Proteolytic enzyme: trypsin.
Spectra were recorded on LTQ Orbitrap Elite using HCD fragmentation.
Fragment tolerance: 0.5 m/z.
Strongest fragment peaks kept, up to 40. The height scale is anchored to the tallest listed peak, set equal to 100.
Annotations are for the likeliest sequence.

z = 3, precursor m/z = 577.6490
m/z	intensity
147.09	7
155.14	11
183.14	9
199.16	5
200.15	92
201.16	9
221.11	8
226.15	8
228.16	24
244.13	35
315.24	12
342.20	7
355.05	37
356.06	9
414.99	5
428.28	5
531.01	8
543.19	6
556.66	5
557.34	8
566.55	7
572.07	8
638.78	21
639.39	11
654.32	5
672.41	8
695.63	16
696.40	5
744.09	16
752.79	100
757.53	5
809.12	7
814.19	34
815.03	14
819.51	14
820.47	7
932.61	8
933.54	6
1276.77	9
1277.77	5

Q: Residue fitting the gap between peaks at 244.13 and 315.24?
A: For a gap of 71.11, the match is alanine (A), with residue mass 71.04.

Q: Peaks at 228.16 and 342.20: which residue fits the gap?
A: Observed difference: 114.04. Matching residue: asparagine (N). Residue mass: 114.04.

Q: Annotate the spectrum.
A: 752.79 y13++ | 200.15 a2 | 244.13 y2 | 228.16 b2 | 638.78 y11++ | 695.63 y12++ | 819.51 y7 | 315.24 y3 | 1276.77 y11 | 572.07 precursor-H2O+++ | 932.61 y8 | 672.41 y6 | 531.01 y9++ | 226.15 y2-H2O | 557.34 y5 | 820.47 y7 iso1 | 147.09 y1 | 809.12 y14++ | 342.20 b3 | 428.28 y4 | 1277.77 y11 iso1

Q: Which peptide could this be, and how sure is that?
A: NINITDKLFDEIAPK (99%)